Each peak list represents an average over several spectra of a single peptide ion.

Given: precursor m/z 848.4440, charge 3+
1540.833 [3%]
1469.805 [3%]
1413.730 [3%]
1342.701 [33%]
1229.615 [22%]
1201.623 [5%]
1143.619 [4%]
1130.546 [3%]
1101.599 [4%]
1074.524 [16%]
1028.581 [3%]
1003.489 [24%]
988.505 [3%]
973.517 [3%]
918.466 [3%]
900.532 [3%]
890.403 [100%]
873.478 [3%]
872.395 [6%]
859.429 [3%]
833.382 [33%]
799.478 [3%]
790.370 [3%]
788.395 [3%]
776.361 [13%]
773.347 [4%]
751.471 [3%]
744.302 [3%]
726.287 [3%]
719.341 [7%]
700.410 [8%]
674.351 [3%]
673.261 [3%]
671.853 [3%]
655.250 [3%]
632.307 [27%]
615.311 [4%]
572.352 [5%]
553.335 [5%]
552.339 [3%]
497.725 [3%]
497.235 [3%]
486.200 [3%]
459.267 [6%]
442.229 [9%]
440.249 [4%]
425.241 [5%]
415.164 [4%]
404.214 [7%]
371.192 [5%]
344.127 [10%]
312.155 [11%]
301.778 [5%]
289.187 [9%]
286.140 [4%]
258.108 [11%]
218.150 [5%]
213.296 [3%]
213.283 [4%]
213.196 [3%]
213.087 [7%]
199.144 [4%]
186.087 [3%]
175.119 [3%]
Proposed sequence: GAELANSFKPDVII[+14.0157]ALGGGSPMDAAK
Reliability: confident, 99%
Modified residues: methylation on I14; Chemical formula: C112H183N29O36S; Calculated monoisotopic mass: 2542.3101 Da; Backbone bonds with an ion: 18 of 25; Order not shown by the fragments: G1-E3, N6-F8, P10-D11, P21-M22, A25-K26
Fragment matches:
218.150,y2
289.187,y3
404.214,y4
632.307,y6
719.341,y7
776.361,y8
833.382,y9
890.403,y10
1003.489,y11
1074.524,y12
1201.623,y13
1143.619,y23^2
258.108,b3
371.192,b4
442.229,b5
790.370,b8
918.466,b9
1130.546,b11
1229.615,b12
615.311,b12^2
1342.701,b13
671.853,b13^2
1469.805,b14
1540.833,b15
872.395,y10-H2O
773.347,b8-NH3
186.087,int AN
199.144,int I[+14.0157]A
213.087,int PD
312.155,int PDV
344.127,int PMD
415.164,int PMDA
425.241,int PDVI
440.249,int KPDV
486.200,int PMDAA
552.339,int PDVII[+14.0157]

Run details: The biological source of the sample is Escherichia coli. The fragmentation method was HCD.